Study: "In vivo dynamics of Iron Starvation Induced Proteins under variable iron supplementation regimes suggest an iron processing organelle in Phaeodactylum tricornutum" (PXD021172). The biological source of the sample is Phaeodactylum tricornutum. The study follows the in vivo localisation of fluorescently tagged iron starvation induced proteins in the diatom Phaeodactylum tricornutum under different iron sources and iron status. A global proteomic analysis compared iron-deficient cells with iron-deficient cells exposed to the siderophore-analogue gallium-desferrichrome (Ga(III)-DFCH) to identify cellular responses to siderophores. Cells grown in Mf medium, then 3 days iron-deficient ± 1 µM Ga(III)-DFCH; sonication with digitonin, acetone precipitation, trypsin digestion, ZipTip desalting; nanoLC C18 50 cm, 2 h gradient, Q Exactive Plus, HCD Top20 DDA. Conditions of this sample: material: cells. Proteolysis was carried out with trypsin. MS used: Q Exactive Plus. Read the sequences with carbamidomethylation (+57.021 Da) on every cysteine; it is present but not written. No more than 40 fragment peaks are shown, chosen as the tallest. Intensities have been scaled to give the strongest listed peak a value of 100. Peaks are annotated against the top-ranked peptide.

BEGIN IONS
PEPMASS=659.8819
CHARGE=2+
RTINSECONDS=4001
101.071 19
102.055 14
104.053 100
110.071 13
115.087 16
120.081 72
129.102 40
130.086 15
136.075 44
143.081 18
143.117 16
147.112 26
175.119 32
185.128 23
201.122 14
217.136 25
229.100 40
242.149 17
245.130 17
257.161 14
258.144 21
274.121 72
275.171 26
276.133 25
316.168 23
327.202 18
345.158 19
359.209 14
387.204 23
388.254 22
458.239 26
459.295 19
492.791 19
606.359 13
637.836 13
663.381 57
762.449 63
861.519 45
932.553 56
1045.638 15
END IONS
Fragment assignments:
104.053 imm M
120.081 imm F
274.121 b3
762.449 y7
663.381 y6
932.553 y9
861.519 y8
129.102 y1-H2O
147.112 y1
458.239 b5
275.171 y2
276.133 GFA internal
217.136 ML-CO internal
185.128 LA internal
387.204 b4
316.168 AML internal
388.254 y3
258.144 y2-NH3
459.295 y4
101.071 imm Q
327.202 AVVG internal
143.081 b2
242.149 LQ internal
245.130 ML internal
115.087 a2
1045.638 y10
130.086 y1-NH3
257.161 y2-H2O
359.209 a4
606.359 y5
Peptide call: AAMLAVVGFALQK
How sure: near certain
Molecular formula: C61H103N15O15S
Theoretical neutral mass: 1317.7479 Da
Precursor mass error: +1.0 ppm
Intensity explained: 81%
Bond coverage: 11 of 12
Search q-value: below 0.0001
Measured neutral mass: 1317.749 Da
Residues whose order the peaks leave open: none